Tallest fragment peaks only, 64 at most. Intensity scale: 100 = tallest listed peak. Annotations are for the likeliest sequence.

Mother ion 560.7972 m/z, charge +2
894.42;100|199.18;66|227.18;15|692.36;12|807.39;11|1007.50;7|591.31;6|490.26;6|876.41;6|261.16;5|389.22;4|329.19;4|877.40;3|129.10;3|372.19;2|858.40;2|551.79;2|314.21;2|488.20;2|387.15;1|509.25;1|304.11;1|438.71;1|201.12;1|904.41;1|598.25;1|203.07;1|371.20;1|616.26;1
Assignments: 894.42 y9, 199.18 a2, 227.18 b2, 692.36 y7, 807.39 y8, 1007.50 y10, 591.31 y6, 490.26 y5, 876.41 y9-H2O, 261.16 y3, 389.22 y4, 877.40 y9-NH3, 129.10 y1-H2O, 372.19 y4-NH3, 551.79 precursor-H2O²⁺, 314.21 b3, 304.11 int. SDT, 438.71 y9-H2O²⁺, 201.12 int. IS, 203.07 int. SD, 371.20 y4-H2O
Sequence: LISDTTTQGGK (0.99)
Precursor error: +2.4 ppm | Matched intensity: 95% | Bond coverage: 8 of 10 | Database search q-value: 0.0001 | Order not fixed by the main ion series: G9-K11

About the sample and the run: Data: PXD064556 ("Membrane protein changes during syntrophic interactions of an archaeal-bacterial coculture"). Species in the dataset: Nitratidesulfovibrio vulgaris str. Hildenborough and Methanococcus maripaludis S2. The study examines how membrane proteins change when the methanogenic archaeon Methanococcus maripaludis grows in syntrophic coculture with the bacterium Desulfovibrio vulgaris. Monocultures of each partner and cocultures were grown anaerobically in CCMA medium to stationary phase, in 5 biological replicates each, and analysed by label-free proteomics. Conditions of this sample: treatment: monoculture; material: whole cells; medium: CCMA medium, anaerobic, 37 °C; time: stationary phase. Digestion enzyme: trypsin. Acquired on Orbitrap Exploris 480 with HCD.